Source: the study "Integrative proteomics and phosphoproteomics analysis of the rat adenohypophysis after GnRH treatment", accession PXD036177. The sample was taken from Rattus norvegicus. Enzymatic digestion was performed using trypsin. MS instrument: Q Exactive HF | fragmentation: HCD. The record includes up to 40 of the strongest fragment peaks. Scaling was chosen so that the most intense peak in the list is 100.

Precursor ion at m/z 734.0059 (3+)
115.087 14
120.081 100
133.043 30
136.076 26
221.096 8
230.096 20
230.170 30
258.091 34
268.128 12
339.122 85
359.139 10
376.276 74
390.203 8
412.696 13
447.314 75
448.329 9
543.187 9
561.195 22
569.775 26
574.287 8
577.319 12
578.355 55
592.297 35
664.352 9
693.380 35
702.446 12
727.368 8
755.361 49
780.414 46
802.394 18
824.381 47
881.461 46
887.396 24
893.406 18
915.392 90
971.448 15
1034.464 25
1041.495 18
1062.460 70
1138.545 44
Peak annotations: 120.081 (Imm-F); 133.043 (Imm-C(cam)); 136.076 (Imm-Y); 230.096 (internal PC(+57.02)-CO); 230.170 (intact tag); 258.091 (internal PC(+57.02)); 359.139 (internal PC(+57.02)T); 376.276 (y1); 390.203 (b1); 447.314 (y2); 561.195 (internal PC(+57.02)TSD); 569.775 (y8^2+); 574.287 (b3-H2O); 578.355 (y3); 592.297 (b3); 693.380 (y4); 727.368 (a4); 755.361 (b4); 780.414 (y5); 881.461 (y6); 887.396 (a5); 915.392 (b5); 1034.464 (a6); 1041.495 (y7); 1062.460 (b6); 1138.545 (y8)
Peptide: (+229.16)-C(+57.02)TTYC(+57.02)FPC(+57.02)TSDMAK(+229.16)
Posterior probability: 0.99
Runners-up: -
Modified residues: a TMT 6/10/11-plex tag on the N-terminus, carbamidomethylation on C1, carbamidomethylation on C5, carbamidomethylation on C8 and a TMT 6/10/11-plex tag on K14
Molecular formula: C87[13C]8H148N20[15N]2O29S4
Monoisotopic mass: 2198.9874 Da
Explained intensity: 78%
Backbone bonds with an ion: 12 of 13